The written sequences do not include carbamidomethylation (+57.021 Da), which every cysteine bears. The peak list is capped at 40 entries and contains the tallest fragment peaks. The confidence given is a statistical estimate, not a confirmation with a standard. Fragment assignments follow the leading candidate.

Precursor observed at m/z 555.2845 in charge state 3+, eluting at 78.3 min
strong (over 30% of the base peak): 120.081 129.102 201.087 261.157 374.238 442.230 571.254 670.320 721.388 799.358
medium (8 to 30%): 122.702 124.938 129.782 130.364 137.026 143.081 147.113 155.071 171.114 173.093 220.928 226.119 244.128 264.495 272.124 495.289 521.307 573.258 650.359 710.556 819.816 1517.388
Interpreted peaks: 147.11 (y1 +K) | 261.16 (y2 +N) | 374.24 (y3 +L) | 521.31 (y4 +F) | 650.36 (y5 +E) | 721.39 (y6 +A) | 129.10 (y1-H2O) | 244.13 (y2-NH3) | 272.12 (int EAA) | 120.08 (immonium F)
Call: MGLEAAVEAAAEFLNK [90%]
PTMs: none; Theoretical neutral mass: 1662.8287 Da; Explained intensity: 37%; Bonds covered: 6 of 15; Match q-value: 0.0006; Measured neutral mass: 1662.832 Da; Residues the ladder does not order: M1-A10

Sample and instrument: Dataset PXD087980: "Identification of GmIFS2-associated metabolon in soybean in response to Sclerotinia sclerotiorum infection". The sample was taken from Glycine max. Sample conditions: strain: Williams 82; material: stem; genotype: GmIFS2-YFP transgenic; treatment: Sclerotinia sclerotiorum infection; extract: anti-GFP co-immunoprecipitation. The digest was prepared with trypsin. Run on Q Exactive.